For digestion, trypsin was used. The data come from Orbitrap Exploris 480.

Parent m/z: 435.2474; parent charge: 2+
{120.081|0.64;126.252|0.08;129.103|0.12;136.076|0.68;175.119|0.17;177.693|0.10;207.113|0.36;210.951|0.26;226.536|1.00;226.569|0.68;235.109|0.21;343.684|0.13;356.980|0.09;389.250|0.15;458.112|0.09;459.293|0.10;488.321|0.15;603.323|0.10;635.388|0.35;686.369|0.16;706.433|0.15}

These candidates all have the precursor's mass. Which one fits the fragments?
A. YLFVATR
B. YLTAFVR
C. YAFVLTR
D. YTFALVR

C, peptide YAFVLTR. Matched b and y ions stand at 2 for A, 2 for B, 6 for C and 2 for D.

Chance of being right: 0.99
Fragment matches: 120.081 imm(F), 136.076 imm(Y), 175.119 y1, 207.113 a2, 235.109 b2, 389.250 y3, 488.321 y4, 635.388 y5, 706.433 y6